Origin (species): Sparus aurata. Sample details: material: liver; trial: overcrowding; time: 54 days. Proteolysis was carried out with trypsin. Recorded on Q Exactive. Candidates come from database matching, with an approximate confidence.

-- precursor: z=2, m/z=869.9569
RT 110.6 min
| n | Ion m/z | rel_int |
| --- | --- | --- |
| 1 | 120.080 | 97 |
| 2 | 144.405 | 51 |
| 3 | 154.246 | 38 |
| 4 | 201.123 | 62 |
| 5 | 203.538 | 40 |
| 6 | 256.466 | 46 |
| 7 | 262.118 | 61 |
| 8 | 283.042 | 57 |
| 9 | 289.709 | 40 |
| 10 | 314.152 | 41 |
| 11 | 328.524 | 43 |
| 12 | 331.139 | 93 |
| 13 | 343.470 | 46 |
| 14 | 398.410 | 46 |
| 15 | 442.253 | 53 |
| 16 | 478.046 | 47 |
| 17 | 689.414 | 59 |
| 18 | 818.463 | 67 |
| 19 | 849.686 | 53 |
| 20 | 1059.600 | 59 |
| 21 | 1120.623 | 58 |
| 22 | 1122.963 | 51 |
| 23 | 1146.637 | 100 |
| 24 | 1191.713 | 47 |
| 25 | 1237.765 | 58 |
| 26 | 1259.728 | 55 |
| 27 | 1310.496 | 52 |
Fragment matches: y10 at 1146.637; immonium F at 120.080; b3-H2O at 331.139; y7 at 818.463; b2 at 262.118; y6 at 689.414; y9 at 1059.600; y11 at 1259.728
Likeliest peptide: FNSMLSLQEQSLTLK [90%]
Modifications: none
Monoisotopic mass: 1737.8971 Da
Mass error: +1.2 ppm
Protein match: Vitellogenin domain-containing protein (pum2, A0A671WBH0)
Species: Sparus aurata
Neutral mass: 1737.899 Da
Stretches of unproven order: F1-N2, S3-M4, L7-Q8, Q10-K15